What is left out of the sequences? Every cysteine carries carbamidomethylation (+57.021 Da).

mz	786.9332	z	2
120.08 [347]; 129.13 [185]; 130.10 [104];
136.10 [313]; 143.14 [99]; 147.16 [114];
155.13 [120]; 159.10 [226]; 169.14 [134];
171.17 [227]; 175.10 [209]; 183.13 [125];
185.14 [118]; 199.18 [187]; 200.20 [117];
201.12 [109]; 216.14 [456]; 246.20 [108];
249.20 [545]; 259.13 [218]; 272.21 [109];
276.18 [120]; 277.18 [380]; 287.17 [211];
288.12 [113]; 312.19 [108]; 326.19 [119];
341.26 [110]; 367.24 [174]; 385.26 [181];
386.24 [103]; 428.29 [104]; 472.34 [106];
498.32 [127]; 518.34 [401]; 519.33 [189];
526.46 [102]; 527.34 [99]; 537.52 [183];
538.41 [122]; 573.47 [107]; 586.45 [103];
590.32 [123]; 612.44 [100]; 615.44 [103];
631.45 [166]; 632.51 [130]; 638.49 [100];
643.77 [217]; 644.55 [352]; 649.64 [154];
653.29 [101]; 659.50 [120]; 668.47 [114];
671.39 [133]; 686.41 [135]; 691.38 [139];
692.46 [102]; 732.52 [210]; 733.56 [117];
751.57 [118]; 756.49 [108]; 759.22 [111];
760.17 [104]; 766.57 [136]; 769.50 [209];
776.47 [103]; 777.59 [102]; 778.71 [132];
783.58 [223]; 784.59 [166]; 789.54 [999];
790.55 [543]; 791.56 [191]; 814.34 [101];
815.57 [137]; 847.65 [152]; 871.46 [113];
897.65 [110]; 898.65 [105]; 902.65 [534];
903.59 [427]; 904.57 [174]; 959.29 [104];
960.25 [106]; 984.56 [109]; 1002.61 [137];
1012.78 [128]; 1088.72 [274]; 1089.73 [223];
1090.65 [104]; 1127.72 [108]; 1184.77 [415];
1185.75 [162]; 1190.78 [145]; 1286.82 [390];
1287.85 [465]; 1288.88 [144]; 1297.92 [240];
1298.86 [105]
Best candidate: TGGAPTWLGTLPFVR, 0.99
Error: +3.7 ppm
Matched intensity: 29%
Bonds covered: 9 of 14
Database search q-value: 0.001
Source protein: HECT-domain (Ubiquitin-transferase) domain-containing protein (TGME49_280660, S8GMU2)
Residues: 5398-5412
Taxon: Toxoplasma gondii
Fragment matches: 120.08 [F immonium]; 175.10 [y1]; 216.14 [b3]; 259.13 [a4]; 287.17 [b4]; 518.34 [y4]; 631.45 [y5]; 671.39 [b7]; 732.52 [y6]; 733.56 [y6 M+1]; 789.54 [y7]; 790.55 [y7 M+1]; 902.65 [y8]; 1088.72 [y9]; 1089.73 [y9 M+1]; 1286.82 [y11]

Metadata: Sample: Toxoplasma gondii. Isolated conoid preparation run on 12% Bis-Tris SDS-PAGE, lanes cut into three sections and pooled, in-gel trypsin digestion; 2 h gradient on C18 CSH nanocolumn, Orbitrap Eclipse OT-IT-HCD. Digest: trypsin. The measurements were made on Orbitrap Eclipse. Low-resolution MS/MS; allow 0.5 m/z on fragment masses.